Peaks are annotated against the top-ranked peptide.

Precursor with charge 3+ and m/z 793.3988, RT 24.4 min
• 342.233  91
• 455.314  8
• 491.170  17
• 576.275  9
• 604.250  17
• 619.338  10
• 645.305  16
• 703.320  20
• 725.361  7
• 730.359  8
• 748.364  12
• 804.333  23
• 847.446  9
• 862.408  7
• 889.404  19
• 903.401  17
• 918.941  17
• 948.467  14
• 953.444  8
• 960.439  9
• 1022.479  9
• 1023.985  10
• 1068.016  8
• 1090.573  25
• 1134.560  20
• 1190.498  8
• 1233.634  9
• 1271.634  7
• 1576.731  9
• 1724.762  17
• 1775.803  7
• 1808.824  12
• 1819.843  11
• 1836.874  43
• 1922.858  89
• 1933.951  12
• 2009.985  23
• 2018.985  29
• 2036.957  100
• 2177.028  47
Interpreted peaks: b18 2036.957; y3 342.233; b18-18 2018.985; b7 804.333; int. PYDDIV 703.320; b8 903.401; int. PYDD 491.170; int. PYDDI 604.250; b9 960.439; y4 455.314; b17-18^2+ 953.444; b11 1190.498
Peptide call: AEPYDDIVGETVEKTEFIPLL [very likely, 90%]
PTMs: none
Elemental formula: C109H168N22O37
Theoretical neutral mass: 2377.1941 Da
Share of listed intensity explained: 42%
Cleavages seen: 6 of 20
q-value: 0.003
Measured neutral mass: 2377.175 Da
Order not fixed by the main ion series: A1-I7, E10-T11, V12-F17, P19-L21

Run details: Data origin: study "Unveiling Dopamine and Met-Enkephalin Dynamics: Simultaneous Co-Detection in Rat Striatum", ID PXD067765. Sample organism: Rattus norvegicus. Conditions of this sample: material: striatal slice releasate; extract: C18 microbead capture. The peptides went into the measurement without being digested by a protease. Tandem mass spectra were obtained on timsTOF Pro 2.